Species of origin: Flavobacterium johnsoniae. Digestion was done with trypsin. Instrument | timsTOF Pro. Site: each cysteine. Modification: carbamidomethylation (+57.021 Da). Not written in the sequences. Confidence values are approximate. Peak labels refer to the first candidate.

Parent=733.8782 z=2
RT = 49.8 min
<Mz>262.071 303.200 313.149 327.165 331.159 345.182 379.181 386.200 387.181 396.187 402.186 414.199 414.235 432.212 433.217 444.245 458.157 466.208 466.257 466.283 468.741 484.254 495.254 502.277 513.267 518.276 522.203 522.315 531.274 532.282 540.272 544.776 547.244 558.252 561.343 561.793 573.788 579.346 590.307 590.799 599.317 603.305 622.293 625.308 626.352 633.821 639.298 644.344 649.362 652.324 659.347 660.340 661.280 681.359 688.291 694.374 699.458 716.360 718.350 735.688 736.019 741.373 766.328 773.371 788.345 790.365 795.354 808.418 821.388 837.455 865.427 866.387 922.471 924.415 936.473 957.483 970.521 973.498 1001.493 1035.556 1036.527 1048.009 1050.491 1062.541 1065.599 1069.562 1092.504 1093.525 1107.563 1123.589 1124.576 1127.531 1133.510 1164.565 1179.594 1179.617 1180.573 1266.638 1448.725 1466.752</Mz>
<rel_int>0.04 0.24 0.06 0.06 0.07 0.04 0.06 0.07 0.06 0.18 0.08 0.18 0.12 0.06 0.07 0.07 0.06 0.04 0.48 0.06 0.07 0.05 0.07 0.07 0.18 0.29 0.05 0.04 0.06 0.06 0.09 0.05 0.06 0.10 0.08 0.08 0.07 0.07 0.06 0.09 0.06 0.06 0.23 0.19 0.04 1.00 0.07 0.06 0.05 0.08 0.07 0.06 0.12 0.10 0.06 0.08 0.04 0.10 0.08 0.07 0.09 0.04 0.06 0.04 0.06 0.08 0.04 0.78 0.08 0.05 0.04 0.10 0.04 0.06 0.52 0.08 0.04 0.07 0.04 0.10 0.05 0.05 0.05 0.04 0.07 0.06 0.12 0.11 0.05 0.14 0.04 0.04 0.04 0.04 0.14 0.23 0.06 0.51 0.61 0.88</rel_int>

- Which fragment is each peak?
  y3 303.200, b4-18 327.165, int. SGSV 331.159, b4 345.182, b5-18 414.199, b5 432.212, y4 466.257, y8(2+) 468.741, b6-18 513.267, y9(2+) 518.276, b6 531.274, y10(2+) 561.793, y5 579.346, y11(2+) 590.307, y12-17(2+) 625.308, y12(2+) 633.821, b7 659.347, y13-18(2+) 681.359, y6 694.374, b8 773.371, y7 808.418, y8 936.473, a10 973.498, b10 1001.493, y9 1035.556, b11 1164.565, y11 1179.594, y12 1266.638, precursor 1466.752

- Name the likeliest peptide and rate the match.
  SISGSVQNDLYGVK (prob. 0.99)

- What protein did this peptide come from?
  Thrombospondin type 3 repeat-containing protein (SAMN05444388_10561, A0A1M5NM96), residues 56 to 69.

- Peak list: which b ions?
  b4, b5, b6, b7, b8, b10 and b11.

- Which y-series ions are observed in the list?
  y3, y4, y5, y6, y7, y8, y9, y10, y11 and y12.

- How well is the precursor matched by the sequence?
  The mass error is +0.4 ppm, as the calculated m/z is 733.8779.